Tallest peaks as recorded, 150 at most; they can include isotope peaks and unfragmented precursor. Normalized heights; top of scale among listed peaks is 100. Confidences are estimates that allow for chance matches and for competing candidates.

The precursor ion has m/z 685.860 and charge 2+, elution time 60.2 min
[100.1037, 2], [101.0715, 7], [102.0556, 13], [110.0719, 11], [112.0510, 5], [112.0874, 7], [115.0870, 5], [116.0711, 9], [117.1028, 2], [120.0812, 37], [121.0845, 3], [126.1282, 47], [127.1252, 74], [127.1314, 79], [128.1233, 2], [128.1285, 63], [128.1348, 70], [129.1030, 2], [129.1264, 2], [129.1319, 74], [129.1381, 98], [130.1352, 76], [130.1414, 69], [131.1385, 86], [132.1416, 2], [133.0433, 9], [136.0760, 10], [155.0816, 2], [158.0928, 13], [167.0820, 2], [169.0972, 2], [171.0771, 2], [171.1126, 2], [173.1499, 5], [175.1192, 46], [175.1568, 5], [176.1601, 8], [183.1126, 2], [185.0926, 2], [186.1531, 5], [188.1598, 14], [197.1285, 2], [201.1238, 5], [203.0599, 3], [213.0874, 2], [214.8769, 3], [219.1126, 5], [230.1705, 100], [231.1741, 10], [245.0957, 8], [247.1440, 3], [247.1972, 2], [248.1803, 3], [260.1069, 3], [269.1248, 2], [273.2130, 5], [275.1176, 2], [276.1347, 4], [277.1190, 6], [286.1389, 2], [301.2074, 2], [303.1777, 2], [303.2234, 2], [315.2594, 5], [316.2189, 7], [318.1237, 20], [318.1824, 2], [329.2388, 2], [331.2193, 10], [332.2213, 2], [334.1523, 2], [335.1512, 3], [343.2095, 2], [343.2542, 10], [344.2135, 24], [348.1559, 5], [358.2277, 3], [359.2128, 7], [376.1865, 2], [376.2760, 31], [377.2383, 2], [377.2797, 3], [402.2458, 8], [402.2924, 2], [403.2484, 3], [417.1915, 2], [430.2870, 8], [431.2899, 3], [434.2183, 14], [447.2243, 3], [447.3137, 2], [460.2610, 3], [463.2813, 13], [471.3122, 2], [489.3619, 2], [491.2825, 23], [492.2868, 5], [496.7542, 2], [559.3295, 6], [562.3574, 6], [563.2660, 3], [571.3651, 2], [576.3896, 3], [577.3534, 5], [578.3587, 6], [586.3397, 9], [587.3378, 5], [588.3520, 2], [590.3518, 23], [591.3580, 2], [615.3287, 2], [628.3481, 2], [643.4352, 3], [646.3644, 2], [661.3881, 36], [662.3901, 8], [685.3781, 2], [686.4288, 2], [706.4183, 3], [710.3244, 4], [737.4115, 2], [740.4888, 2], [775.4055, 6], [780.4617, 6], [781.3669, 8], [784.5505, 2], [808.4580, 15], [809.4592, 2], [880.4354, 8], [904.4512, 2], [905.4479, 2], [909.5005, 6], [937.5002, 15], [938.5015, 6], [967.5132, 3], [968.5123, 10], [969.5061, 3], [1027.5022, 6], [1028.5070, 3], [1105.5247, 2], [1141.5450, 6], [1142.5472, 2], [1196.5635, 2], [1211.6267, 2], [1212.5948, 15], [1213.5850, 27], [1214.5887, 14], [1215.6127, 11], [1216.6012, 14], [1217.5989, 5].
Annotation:
  175.1192 y1+ +R
  335.1512 y2+ +C[Carbamidomethyl]
  434.2183 y3+ +V
  563.2660 y4+ +E
  710.3244 y5+ +F
  781.3669 y6+ +A
  880.4354 y7+ +V
  1027.5022 y8+ +F
  344.2135 b1+ +[TMT6plex]-N
  491.2825 b2+ +F
  590.3518 b3+ +V
  661.3881 b4+ +A
  808.4580 b5+ +F
  937.5002 b6+ +E
  158.0928 y1-NH3+
  318.1237 y2-NH3+
  417.1915 y3-NH3+
  316.2189 a1+
  562.3574 a3+
  780.4617 a5+
  909.5005 a6+
  318.1824 FVA internal
  348.1559 AFE internal
  376.1865 FEV internal
  447.2243 VAFE internal
  102.0556 E immonium
  112.0874 R-NH3 immonium
  120.0812 F immonium
  133.0433 C(cam) immonium
  230.1705 cleaved tag
  126.1282 reporter
  127.1252 reporter
  127.1314 reporter
  128.1233 reporter
  128.1285 reporter
  128.1348 reporter
  129.1264 reporter
  129.1319 reporter
  129.1381 reporter
  130.1352 reporter
  130.1414 reporter
  131.1385 reporter
  121.0845 F immonium isotope
  132.1416 reporter isotope
  231.1741 cleaved tag isotope
  492.2868 b2+ isotope
  591.3580 b3+ isotope
  662.3901 b4+ isotope
  809.4592 b5+ isotope
  938.5015 b6+ isotope
  1028.5070 y8+ isotope
Call: [TMT6plex]-NFVAFEVC[Carbamidomethyl]R
Probability correct: 99%
PTMs: a TMT 6/10/11-plex tag on the N-terminus and carbamidomethylation on C8; Formula: C59[13C]4H96N15[15N]O16S; Monoisotopic mass: 1369.7015 Da; Explained intensity: 72%; Bond coverage: 8 of 8; Source protein: UDP-N-acetylhexosamine pyrophosphorylase-like protein 1 (Uap1l1, Q3TW96); Location: 394-402; Taxon: Mus musculus

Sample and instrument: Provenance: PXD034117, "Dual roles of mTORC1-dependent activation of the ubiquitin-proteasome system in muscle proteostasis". The sample under study is from Mus musculus. Enzymatic digestion was performed using trypsin. What were the spectra measured on? Q Exactive HF.